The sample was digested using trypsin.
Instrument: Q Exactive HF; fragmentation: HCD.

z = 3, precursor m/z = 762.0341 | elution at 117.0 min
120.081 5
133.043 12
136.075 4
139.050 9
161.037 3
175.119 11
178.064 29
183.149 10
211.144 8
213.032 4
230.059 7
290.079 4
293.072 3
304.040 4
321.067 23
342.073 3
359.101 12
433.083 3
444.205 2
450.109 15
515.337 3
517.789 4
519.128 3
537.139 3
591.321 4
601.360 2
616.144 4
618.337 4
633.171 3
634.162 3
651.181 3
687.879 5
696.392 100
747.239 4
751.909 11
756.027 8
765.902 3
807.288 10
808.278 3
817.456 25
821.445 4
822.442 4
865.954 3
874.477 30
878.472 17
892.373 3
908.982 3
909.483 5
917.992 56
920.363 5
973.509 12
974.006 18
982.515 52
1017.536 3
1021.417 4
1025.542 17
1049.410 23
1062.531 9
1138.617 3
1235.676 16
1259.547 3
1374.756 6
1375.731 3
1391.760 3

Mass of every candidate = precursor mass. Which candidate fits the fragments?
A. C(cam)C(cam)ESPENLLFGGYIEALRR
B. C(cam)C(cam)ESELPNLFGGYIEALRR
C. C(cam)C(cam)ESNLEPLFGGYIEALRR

C(cam)C(cam)ESNLEPLFGGYIEALRR (C).

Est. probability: 99%
What each peak is: immonium F at 120.08 | a(1)+ at 133.04 | immonium Y at 136.08 | y(1)+ at 175.12 | int. PL-CO at 183.15 | int. PL at 211.14 | int. C(cam)E at 290.08 | a(2)+ at 293.07 | b(2)+ at 321.07 | int. ESNL at 444.21 | b(3)+ at 450.11 | y(4)+ at 515.34 | y(9)++ at 517.79 | b(4)-H2O+ at 519.13 | b(4)+ at 537.14 | y(10)++ at 591.32 | b(5)-H2O+ at 633.17 | b(5)-NH3+ at 634.16 | b(5)+ at 651.18 | y(12)-NH3++ at 687.88 | y(12)++ at 696.39 | b(6)-NH3+ at 747.24 | y(13)-H2O++ at 751.91 | precursor-H2O+++ at 756.03 | y(14)++ at 817.46 | y(15)-NH3++ at 865.95 | y(15)++ at 874.48 | y(16)-H2O++ at 908.98 | y(16)-NH3++ at 909.48 | y(16)++ at 917.99 | y(17)-H2O++ at 973.51 | y(17)-NH3++ at 974.01 | y(17)++ at 982.52 | y(9)-NH3+ at 1017.54 | y(18)++ at 1062.53 | y(12)-NH3+ at 1374.76 | y(12)+ at 1391.76